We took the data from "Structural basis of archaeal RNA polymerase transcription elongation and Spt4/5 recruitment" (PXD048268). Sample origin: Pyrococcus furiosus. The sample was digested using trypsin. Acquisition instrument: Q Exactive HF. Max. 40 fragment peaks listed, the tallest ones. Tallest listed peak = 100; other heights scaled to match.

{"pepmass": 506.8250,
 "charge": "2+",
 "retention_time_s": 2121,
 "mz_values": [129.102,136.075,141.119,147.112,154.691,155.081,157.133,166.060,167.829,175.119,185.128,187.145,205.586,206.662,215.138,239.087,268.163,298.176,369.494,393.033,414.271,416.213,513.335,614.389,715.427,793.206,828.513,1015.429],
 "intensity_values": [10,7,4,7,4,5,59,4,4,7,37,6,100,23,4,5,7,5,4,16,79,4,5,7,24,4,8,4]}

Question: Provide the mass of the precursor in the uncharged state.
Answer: The neutral mass is 1011.635 Da, from (m/z − 1.00728) × 2.

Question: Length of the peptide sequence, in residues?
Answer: Number of residues: 10.

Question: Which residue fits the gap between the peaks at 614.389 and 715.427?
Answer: The separation is 101.038, consistent with threonine (T) at residue mass 101.048.

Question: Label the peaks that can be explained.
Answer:
y1 +K 147.112
y4 +PGI 414.271
y5 +V 513.335
y6 +T 614.389
y7 +T 715.427
y8 +L 828.513
b2 +AL 185.128
y1-H2O 129.102
a2 157.133
internal PG 155.081
internal LT-CO 187.145
internal LT 215.138
internal PGI 268.163
internal TVP 298.176

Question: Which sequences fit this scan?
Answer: ALLTTVPGIK [0.99]

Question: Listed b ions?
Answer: b2.